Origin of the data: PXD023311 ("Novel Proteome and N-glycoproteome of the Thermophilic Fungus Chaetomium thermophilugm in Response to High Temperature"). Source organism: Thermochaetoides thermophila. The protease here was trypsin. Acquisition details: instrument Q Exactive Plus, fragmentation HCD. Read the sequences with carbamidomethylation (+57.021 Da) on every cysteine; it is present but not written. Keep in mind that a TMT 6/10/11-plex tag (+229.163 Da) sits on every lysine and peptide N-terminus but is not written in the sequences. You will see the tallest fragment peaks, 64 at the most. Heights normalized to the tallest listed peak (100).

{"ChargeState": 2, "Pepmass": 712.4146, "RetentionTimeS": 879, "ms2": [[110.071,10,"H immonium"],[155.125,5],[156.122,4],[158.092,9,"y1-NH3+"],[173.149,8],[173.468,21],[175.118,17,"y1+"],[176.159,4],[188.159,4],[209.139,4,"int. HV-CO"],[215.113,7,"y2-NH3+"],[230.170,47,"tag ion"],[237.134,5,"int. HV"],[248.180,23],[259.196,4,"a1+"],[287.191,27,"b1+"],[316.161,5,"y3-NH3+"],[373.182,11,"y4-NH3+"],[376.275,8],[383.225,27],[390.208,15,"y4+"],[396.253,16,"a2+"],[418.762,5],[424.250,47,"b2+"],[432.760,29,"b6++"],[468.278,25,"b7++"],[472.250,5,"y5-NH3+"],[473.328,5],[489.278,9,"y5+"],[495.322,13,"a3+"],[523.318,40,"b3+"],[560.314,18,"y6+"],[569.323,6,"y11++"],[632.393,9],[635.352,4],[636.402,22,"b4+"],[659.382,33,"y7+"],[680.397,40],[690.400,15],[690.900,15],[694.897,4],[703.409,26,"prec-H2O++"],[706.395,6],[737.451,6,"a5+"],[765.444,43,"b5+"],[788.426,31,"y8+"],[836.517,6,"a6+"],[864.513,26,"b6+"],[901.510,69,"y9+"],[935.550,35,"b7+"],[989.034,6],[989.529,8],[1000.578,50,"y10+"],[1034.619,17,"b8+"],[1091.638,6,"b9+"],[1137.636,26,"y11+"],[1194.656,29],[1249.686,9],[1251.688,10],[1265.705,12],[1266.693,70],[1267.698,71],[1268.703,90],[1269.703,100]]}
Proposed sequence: GHVLEVAVGTGR
Probability: 99%
Elemental formula: C59[13C]4H107N18[15N]O18
Intensity explained: 56%
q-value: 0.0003
From protein: Methyltransferase-like protein (CTHT_0042840, G0SAM8)
Protein positions: 213-224
Neutral mass: 1422.815 Da